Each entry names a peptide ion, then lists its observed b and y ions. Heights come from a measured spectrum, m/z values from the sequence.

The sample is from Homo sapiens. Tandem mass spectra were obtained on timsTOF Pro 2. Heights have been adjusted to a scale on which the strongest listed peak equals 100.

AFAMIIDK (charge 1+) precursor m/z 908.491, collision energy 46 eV
#1 375.2238; 40 = y3
#2 421.1904; 82 = b4
#3 488.3079; 79 = y4
#4 534.2745; 70 = b5
#5 619.3484; 52 = y5
#6 647.3585; 68 = b6
#7 690.3855; 70 = y6
#8 762.3855; 100 = b7
#9 837.4539; 98 = y7

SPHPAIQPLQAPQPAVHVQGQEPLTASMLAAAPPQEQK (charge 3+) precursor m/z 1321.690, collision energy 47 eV
#1 322.1510; 100 = b3
#2 726.3781; 47 = y6
#3 731.3835; 41 = b7
#4 797.4152; 25 = y7
#5 885.4759; 39 = b17++
#6 983.9988; 28 = y19++
#7 999.0394; 20 = b19++
#8 1052.5735; 20 = y10

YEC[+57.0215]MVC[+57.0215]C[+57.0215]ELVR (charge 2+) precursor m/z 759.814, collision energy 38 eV
#1 453.1439; 86 = b3
#2 676.3447; 75 = y5
#3 836.3753; 54 = y6
#4 935.4437; 76 = y7
#5 1066.4843; 86 = y8
#6 1226.5149; 100 = y9
#7 1355.5575; 38 = y10

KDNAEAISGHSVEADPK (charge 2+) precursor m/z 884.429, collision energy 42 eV
#1 429.2092; 87 = b4
#2 558.2518; 74 = b5
#3 629.2889; 26 = b6
#4 886.4265; 100 = b9
#5 939.4531; 51 = y9
#6 1026.4851; 72 = y10
#7 1524.7289; 35 = y15

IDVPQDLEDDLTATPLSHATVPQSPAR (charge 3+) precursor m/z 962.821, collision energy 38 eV
#1 328.1797; 52 = y6++
#2 425.2395; 75 = b4
#3 655.3522; 48 = y6
#4 731.3940; 53 = y14++
#5 754.4206; 48 = y7
#6 781.4091; 50 = b7
#7 817.4365; 49 = y16++
#8 910.4517; 14 = b8
#9 926.5054; 20 = y9
#10 989.0054; 29 = y19++
#11 1053.5267; 93 = y20++
#12 1110.0687; 33 = y21++
#13 1167.5823; 100 = y22++
#14 1280.1379; 79 = y24++

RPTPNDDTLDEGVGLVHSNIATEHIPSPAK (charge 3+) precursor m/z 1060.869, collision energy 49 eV
#1 499.2875; 100 = y5
#2 563.2622; 37 = b10++
#3 681.3315; 63 = b6
#4 705.8284; 10 = b13++
#5 751.3915; 50 = y14++
#6 800.9257; 80 = y15++
#7 964.0234; 68 = y19++
#8 1066.0244; 45 = b20++
#9 1125.5171; 59 = b10
#10 1254.5597; 11 = b11
#11 1277.6848; 44 = y12
#12 1285.1176; 48 = b24++
#13 1341.6595; 62 = b25++
#14 1364.7168; 50 = y13

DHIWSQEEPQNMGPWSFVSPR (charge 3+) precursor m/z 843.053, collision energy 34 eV
#1 272.1717; 55 = y2
#2 320.1479; 49 = b5++
#3 359.2037; 48 = y3
#4 448.6985; 56 = b7++
#5 458.2722; 36 = y4
#6 488.2560; 52 = y8++
#7 516.7667; 100 = y9++
#8 552.2565; 41 = b4
#9 561.7462; 49 = b9++
#10 605.3406; 27 = y5
#11 639.2885; 28 = b5
#12 639.3084; 25 = y11++
#13 682.7969; 9 = b11++
#14 692.3726; 41 = y6
#15 748.3171; 37 = b12++
#16 751.8641; 79 = y13++
#17 767.3471; 56 = b6
#18 825.3543; 51 = b14++
#19 878.4519; 84 = y7
#20 880.9067; 32 = y15++
#21 896.3897; 32 = b7
#22 918.3939; 41 = b15++
#23 944.9360; 50 = y16++
#24 961.9100; 37 = b16++
#25 975.5047; 48 = y8
#26 1025.4323; 81 = b8
#27 1032.5261; 31 = y9
#28 1128.4944; 32 = b19++
#29 1163.5667; 47 = y10
#30 1250.5437; 27 = b10
#31 1277.6095; 22 = y11
#32 1364.5865; 30 = b11

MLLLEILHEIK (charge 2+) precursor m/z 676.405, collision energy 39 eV
#1 245.1318; 30 = b2
#2 260.1969; 50 = y2
#3 358.2159; 33 = b3
#4 389.2395; 18 = y3
#5 471.3000; 21 = b4
#6 526.2984; 99 = y4
#7 600.3425; 71 = b5
#8 639.3824; 56 = y5
#9 713.4266; 17 = b6
#10 752.4665; 47 = y6
#11 826.5107; 27 = b7
#12 881.5091; 100 = y7
#13 963.5696; 14 = b8
#14 994.5931; 67 = y8
#15 1092.6122; 7 = b9
#16 1107.6772; 34 = y9
#17 1205.6963; 11 = b10
#18 1220.7612; 27 = y10

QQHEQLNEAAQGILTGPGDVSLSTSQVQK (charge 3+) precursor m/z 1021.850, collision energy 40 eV
#1 374.2398; 64 = y3
#2 502.2984; 64 = y4
#3 589.3304; 53 = y5
#4 596.3144; 14 = y11++
#5 639.2971; 47 = b11++
#6 651.2845; 55 = b5
#7 667.8078; 83 = b12++
#8 673.3515; 100 = y13++
#9 690.3781; 46 = y6
#10 701.8622; 55 = y14++
#11 724.3499; 86 = b13++
#12 752.3861; 27 = y15++
#13 777.4101; 37 = y7
#14 780.8919; 83 = b14++
#15 808.9282; 59 = y16++
#16 831.4157; 80 = b15++
#17 859.9265; 75 = b16++
#18 878.4115; 52 = b7
#19 890.4942; 28 = y8
#20 893.9809; 56 = y18++
#21 977.5262; 39 = y9
#22 993.5287; 51 = y20++
#23 1007.4541; 46 = b8
#24 1044.0112; 50 = b20++
#25 1076.5946; 33 = y10
#26 1087.5272; 58 = b21++
#27 1144.0693; 84 = b22++
#28 1149.5283; 71 = b10
#29 1191.6216; 22 = y11
#30 1277.5869; 69 = b11
#31 1334.6084; 34 = b12
#32 1345.6958; 50 = y13
#33 1395.1887; 81 = b27++
#34 1402.7173; 54 = y14
#35 1459.2179; 34 = b28++
#36 1503.7649; 34 = y15
#37 1560.7765; 23 = b14
#38 1616.8490; 39 = y16

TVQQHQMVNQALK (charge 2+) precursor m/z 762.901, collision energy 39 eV
#1 329.1819; 47 = b3
#2 331.2340; 26 = y3
#3 457.2405; 30 = b4
#4 459.2926; 68 = y4
#5 573.3355; 69 = y5
#6 594.2994; 52 = b5
#7 672.4039; 48 = y6
#8 722.3580; 100 = b6
#9 803.4444; 30 = y7
#10 853.3985; 17 = b7
#11 931.5030; 19 = y8
#12 952.4669; 39 = b8
#13 1066.5099; 19 = b9
#14 1068.5619; 60 = y9
#15 1194.5684; 32 = b10
#16 1196.6205; 21 = y10
#17 1265.6056; 34 = b11
#18 1324.6791; 15 = y11